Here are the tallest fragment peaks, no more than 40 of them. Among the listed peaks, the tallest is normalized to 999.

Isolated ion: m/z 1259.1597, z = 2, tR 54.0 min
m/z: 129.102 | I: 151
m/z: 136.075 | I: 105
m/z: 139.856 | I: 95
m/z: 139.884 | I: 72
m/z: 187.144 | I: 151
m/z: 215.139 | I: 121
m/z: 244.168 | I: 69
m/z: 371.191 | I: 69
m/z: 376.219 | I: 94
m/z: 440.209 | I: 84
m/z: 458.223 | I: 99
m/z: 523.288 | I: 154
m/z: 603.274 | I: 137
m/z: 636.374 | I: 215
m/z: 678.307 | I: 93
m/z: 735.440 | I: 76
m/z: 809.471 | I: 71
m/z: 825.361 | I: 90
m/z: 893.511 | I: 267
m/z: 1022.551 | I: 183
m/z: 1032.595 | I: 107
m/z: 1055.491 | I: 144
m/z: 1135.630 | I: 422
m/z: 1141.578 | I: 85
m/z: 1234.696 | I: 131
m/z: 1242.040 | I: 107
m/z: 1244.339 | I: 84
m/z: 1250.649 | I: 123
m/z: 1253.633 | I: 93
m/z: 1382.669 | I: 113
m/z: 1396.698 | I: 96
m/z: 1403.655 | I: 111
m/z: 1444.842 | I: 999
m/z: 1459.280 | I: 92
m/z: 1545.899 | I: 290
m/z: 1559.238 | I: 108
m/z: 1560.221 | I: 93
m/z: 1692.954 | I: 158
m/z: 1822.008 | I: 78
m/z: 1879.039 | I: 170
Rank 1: TISSSYGEFTPLVLEGTVLFQTK (almost certain)
Theoretical neutral mass: 2516.3050 Da; Precursor error: -0.1 ppm; Matched intensity: 73%; Cleavages seen: 14 of 22; Protein: Glycosyltransferase RgtA/B/C/D-like domain-containing protein (Amuc_0313, B2UMU9); Organism: Akkermansia muciniphila; Residues the ladder does not order: T1-I2, S3-Y6, P11-L12, G16-T17, Q21-K23
Matched peaks: 129.102 is y1-H2O | 136.075 is Y immonium | 187.144 is a2 | 215.139 is b2 | 371.191 is b4-H2O | 376.219 is y3 | 458.223 is b5-H2O | 523.288 is y4 | 636.374 is y5 | 678.307 is b7-H2O | 735.440 is y6 | 825.361 is b8 | 893.511 is y8 | 1022.551 is y9 | 1135.630 is y10 | 1234.696 is y11 | 1250.649 is parent-NH3²⁺ | 1382.669 is b13 | 1444.842 is y13 | 1545.899 is y14 | 1692.954 is y15 | 1822.008 is y16 | 1879.039 is y17

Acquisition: Origin (species): Akkermansia muciniphila ATCC BAA-835. The sample: strain: MucT (ATCC BAA-835); material: cells; medium: basal medium; treatment: vehicle control; time: 12 h. The proteins underwent trypsin digestion. Mass spectrometer Orbitrap Exploris 480, fragmentation HCD.